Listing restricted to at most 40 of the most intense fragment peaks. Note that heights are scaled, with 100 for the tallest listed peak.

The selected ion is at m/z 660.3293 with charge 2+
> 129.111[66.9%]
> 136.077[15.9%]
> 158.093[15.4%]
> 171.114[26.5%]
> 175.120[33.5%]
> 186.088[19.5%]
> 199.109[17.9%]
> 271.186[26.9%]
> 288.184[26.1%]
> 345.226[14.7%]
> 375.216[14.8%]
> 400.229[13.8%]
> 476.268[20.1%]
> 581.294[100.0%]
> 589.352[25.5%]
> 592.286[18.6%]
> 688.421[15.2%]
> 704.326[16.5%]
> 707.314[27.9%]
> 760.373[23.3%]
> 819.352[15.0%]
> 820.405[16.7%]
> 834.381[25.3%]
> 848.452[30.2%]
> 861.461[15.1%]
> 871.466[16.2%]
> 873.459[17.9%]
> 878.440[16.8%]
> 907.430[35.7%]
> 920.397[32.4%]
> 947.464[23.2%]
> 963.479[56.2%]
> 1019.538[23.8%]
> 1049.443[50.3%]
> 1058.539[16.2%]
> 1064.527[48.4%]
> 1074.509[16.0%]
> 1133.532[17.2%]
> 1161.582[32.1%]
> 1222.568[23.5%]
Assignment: GTPTDC[+57.0215]VIMGIR
Chance of being right: 99%
Other contenders: none
Modified residues: carbamidomethylation on C6 | Calculated mass: 1318.6373 Da | Mass error: +5.1 ppm | Explained intensity: 37% | Bond coverage: 9 of 11 | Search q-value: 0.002 | Source protein: 5'-nucleotidase SurE (surE, Q2K966)
What each peak is: 158.093 -> y1-NH3, 175.120 -> y1, 345.226 -> y3, 476.268 -> y4, 581.294 -> y10 2+, 589.352 -> y5, 688.421 -> y6, 848.452 -> y7, 963.479 -> y8, 1064.527 -> y9, 1161.582 -> y10

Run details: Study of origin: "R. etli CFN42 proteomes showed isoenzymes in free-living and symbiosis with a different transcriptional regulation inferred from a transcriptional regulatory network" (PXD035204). organism=Rhizobium etli CFN 42. Experimental condition: strain: CFN42; material: bacteroids from root nodules; setting: symbiosis with Phaseolus vulgaris; time: 18 days post-inoculation. Proteins were digested with trypsin. Spectra from LTQ, fragmentation method HCD.